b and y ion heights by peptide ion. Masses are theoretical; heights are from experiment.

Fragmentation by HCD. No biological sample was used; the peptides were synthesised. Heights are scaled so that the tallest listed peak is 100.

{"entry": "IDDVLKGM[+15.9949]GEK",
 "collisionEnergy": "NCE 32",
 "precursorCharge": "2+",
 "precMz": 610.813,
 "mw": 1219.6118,
 "MZ": [147.113, 229.118, 276.155, 333.177, 344.145, 389.710, 439.244, 443.214, 473.239, 480.212, 496.758, 537.234, 554.271, 556.298, 665.329, 684.393, 741.414, 778.413, 877.481, 888.450, 945.471, 992.508, 1074.514, 1107.535],
 "I": [23, 31, 1, 10, 100, 6, 17, 41, 31, 5, 59, 60, 70, 8, 58, 2, 3, 65, 14, 3, 2, 25, 5, 25],
 "ion": ["y1", "b2", "y2", "y3", "b3", "y7^2", "y8^2", "b4", "b9^2", "y4", "y9^2", "y5", "y10^2", "b5", "y6", "b6", "b7", "y7", "y8", "b8", "b9", "y9", "b10", "y10"]}

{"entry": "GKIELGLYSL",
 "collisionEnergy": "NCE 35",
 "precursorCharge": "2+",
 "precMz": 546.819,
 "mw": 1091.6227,
 "MZ": [132.102, 186.124, 219.134, 299.208, 356.224, 382.197, 428.250, 541.334, 598.356, 711.440, 874.503, 961.535],
 "I": [68, 26, 100, 14, 8, 7, 15, 14, 23, 35, 12, 4],
 "ion": ["y1", "b2", "y2", "b3", "b7^2", "y3", "b4", "b5", "b6", "b7", "b8", "b9"]}

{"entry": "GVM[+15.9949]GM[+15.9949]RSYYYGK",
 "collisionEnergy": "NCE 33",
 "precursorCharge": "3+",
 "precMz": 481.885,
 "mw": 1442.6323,
 "MZ": [147.113, 157.097, 204.134, 304.133, 367.198, 530.261, 570.761, 644.278, 914.386, 1077.449],
 "I": [100, 26, 75, 7, 43, 21, 27, 23, 17, 15],
 "ion": ["y1", "b2", "y2", "b3", "y3", "y4", "y9^2", "y10^2", "b8", "b9"]}

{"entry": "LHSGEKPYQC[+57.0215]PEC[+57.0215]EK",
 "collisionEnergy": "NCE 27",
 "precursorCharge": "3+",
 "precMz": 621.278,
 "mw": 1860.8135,
 "MZ": [147.113, 251.150, 276.155, 331.644, 338.182, 375.201, 395.204, 411.660, 436.186, 456.732, 475.689, 520.762, 524.246, 565.229, 600.777, 605.747, 652.341, 662.281, 669.794, 713.825, 734.316, 762.827, 793.840, 806.343, 822.312, 858.361, 874.872, 912.457, 950.371, 1040.516, 1113.434, 1200.547, 1210.487],
 "I": [4, 45, 2, 1, 4, 1, 1, 1, 3, 1, 1, 1, 1, 1, 4, 6, 2, 11, 4, 2, 1, 11, 1, 100, 7, 2, 2, 1, 3, 1, 1, 1, 12],
 "ion": ["y1", "b2", "y2", "y5^2", "b3", "b7^2", "b4", "y6^2", "y3", "b8^2", "y7^2", "b9^2", "b5", "y4", "b10^2", "y9^2", "b6", "y5", "y10^2", "b12^2", "y11^2", "y12^2", "b13^2", "y13^2", "y6", "b14^2", "y14^2", "b8", "y7", "b9", "y8", "b10", "y9"]}

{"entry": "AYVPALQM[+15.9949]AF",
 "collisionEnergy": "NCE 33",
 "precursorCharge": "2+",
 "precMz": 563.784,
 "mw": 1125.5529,
 "MZ": [166.086, 235.108, 237.123, 334.176, 384.159, 512.217, 615.350, 743.409, 793.391],
 "I": [56, 100, 13, 13, 11, 5, 3, 4, 37],
 "ion": ["y1", "b2", "y2", "b3", "y3", "y4", "b6", "b7", "y7"]}

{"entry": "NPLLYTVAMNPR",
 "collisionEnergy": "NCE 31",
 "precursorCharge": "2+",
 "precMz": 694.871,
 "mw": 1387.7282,
 "MZ": [175.119, 212.103, 272.172, 325.187, 386.215, 438.271, 476.239, 517.255, 588.292, 601.334, 637.850, 687.361, 702.382, 788.408, 801.451, 872.488, 951.472, 1064.556, 1177.640, 1274.693],
 "I": [5, 25, 8, 49, 5, 18, 2, 11, 26, 5, 5, 23, 1, 48, 1, 1, 100, 54, 12, 1],
 "ion": ["y1", "b2", "y2", "b3", "y3", "b4", "y8^2", "y4", "y5", "b5", "y11^2", "y6", "b6", "y7", "b7", "b8", "y8", "y9", "y10", "y11"]}

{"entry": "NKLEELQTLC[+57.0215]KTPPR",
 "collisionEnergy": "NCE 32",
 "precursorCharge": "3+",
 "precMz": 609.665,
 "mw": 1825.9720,
 "MZ": [175.119, 243.145, 356.229, 364.203, 369.224, 379.703, 436.245, 470.272, 478.756, 485.272, 486.768, 550.798, 598.367, 607.340, 614.314, 671.861, 727.398, 736.382, 758.398, 792.924, 855.457, 871.482, 956.505, 972.530, 1100.588, 1213.672, 1229.620, 1342.715],
 "I": [10, 30, 28, 2, 70, 11, 6, 39, 2, 8, 10, 9, 19, 23, 10, 23, 24, 79, 51, 100, 3, 18, 7, 24, 12, 3, 2, 3],
 "ion": ["y1", "b2", "b3", "b6^2", "y3", "y6^2", "y7^2", "y4", "b8^2", "b4", "y8^2", "y9^2", "y5", "y10^2", "b5", "y11^2", "b6", "y12^2", "y6", "y13^2", "b7", "y7", "b8", "y8", "y9", "y10", "b10", "y11"]}

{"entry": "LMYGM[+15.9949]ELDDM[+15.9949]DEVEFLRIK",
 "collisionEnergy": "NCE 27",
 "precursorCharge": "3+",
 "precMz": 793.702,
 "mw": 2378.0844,
 "MZ": [147.113, 245.132, 260.197, 529.382, 676.450, 763.364, 805.493, 819.906, 884.427, 904.561, 957.945, 986.456, 1067.987, 1133.507, 1295.666, 1410.693],
 "I": [10, 29, 8, 8, 16, 30, 22, 32, 21, 14, 18, 63, 100, 13, 11, 8],
 "ion": ["y1", "b2", "y2", "y4", "y5", "y12^2", "y6", "y13^2", "y14^2", "y7", "y15^2", "y16^2", "y17^2", "y18^2", "y10", "y11"]}

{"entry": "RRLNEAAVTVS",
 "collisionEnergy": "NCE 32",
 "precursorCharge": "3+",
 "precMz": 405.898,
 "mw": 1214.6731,
 "MZ": [106.050, 205.118, 335.193, 370.712, 406.230, 455.764, 506.288, 547.309, 811.453],
 "I": [47, 6, 34, 26, 100, 54, 31, 4, 12],
 "ion": ["y1", "y2", "b5^2", "b6^2", "b7^2", "b8^2", "b9^2", "y6", "b7"]}

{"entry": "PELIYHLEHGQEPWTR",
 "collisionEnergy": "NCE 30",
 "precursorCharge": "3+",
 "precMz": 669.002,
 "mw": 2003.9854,
 "MZ": [175.119, 227.103, 276.167, 280.153, 340.187, 377.200, 453.271, 462.246, 498.263, 505.744, 559.299, 566.793, 570.265, 595.304, 616.334, 626.807, 659.333, 688.341, 695.337, 723.854, 753.393, 776.868, 816.400, 833.410, 865.420, 873.421, 889.952, 954.474, 995.520, 1010.480, 1139.523, 1252.607, 1389.666],
 "I": [8, 87, 2, 2, 57, 5, 12, 2, 7, 26, 47, 7, 4, 4, 2, 16, 7, 12, 53, 8, 11, 82, 11, 54, 4, 44, 100, 49, 9, 28, 25, 13, 2],
 "ion": ["y1", "b2", "y2", "y4^2", "b3", "b6^2", "b4", "y3", "b8^2", "y8^2", "y4", "b9^2", "y9^2", "b10^2", "b5", "y10^2", "b11^2", "y5", "y11^2", "b12^2", "b6", "y12^2", "y6", "y13^2", "b14^2", "y7", "y14^2", "y15^2", "b8", "y8", "y9", "y10", "y11"]}

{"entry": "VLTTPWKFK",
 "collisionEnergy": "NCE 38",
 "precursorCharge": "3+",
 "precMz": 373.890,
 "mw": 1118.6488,
 "MZ": [147.113, 213.160, 294.181, 304.681, 314.207, 353.208, 403.732, 422.276, 608.355, 705.408, 806.456, 907.504],
 "I": [35, 13, 100, 1, 1, 44, 3, 70, 43, 44, 6, 2],
 "ion": ["y1", "b2", "y2", "y4^2", "b3", "y5^2", "y6^2", "y3", "y4", "y5", "y6", "y7"]}